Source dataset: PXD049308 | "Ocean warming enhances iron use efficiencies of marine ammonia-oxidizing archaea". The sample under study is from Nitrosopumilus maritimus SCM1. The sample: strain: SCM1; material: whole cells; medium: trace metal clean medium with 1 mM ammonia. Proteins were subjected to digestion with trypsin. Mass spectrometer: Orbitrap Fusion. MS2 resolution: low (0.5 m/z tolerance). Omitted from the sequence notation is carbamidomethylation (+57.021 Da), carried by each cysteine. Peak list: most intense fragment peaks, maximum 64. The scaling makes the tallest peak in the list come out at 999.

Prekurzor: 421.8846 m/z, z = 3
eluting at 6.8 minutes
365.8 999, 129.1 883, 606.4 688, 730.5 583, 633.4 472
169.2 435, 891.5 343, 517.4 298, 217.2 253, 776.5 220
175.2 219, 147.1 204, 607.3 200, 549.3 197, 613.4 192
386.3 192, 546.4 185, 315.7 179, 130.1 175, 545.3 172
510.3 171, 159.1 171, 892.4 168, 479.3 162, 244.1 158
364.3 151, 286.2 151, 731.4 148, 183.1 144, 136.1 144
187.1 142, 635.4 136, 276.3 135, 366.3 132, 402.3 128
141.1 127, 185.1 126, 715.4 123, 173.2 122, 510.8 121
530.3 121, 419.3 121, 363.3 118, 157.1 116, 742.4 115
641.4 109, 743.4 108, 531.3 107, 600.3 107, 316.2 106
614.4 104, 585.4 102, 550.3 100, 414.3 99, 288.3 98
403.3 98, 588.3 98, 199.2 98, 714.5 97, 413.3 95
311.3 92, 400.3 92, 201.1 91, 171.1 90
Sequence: LMKDGIGEGSTR
Certainty: 0.99
Lower-ranked matches: none
Elemental formula: C51H90N16O19S; Calculated mass: 1262.6289 Da; Error: +2.4 ppm; Bonds covered: 8 of 11; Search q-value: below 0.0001; Source protein: A-type ATP synthase subunit B (atpB, A9A2Q9); Protein positions: 355-366; Precursor neutral mass: 1262.632 Da; Order not fixed by the main ion series: L1-M2, G5-I6, E8-G9
Marked peaks: {"606.4": "y6+", "891.5": "y9+", "517.4": "a5+", "217.2": "a2+", "776.5": "y8+", "175.2": "y1+", "607.3": "y6+ isotope", "549.3": "y5+", "545.3": "b5+ or b11++", "510.3": "y10++", "892.4": "y9+ isotope", "187.1": "b3++", "276.3": "y2+", "402.3": "y4-H2O+", "715.4": "b7+", "363.3": "y3+"}